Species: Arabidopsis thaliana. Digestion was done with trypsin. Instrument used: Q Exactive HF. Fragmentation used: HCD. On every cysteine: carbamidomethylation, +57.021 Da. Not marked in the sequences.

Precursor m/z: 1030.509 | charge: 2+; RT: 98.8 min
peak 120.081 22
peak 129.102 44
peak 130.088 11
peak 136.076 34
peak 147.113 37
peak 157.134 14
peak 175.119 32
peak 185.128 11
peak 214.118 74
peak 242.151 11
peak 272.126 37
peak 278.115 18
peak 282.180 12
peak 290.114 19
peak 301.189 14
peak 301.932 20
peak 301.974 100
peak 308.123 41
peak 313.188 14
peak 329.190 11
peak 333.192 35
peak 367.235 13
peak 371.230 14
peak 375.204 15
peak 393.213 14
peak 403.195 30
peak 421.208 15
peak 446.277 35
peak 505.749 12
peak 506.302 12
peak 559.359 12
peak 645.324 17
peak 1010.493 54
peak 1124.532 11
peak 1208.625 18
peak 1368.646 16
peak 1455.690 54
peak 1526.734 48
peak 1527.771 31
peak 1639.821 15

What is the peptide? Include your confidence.
  YGSILASCSYDGQVILWK: firm

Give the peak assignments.
147.113: y(1), 333.192: y(2), 446.277: y(3), 559.359: y(4), 1208.625: y(10), 1368.646: y(11), 1455.690: y(12), 1526.734: y(13), 1639.821: y(14), 308.123: b(3), 421.208: b(4), 129.102: y(1)-H2O, 130.088: y(1)-NH3, 290.114: b(3)-H2O, 403.195: b(4)-H2O, 393.213: a(4), 157.134: int. LA-CO, 185.128: int. LA, 371.230: int. GSIL, 136.076: immonium Y

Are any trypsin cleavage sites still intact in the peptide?
It has none.

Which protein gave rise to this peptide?
Protein transport protein SEC13 homolog B (SEC13B, O64740), residues 69 to 86.

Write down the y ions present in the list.
y1, y2, y3, y4, y10, y11, y12, y13 and y14.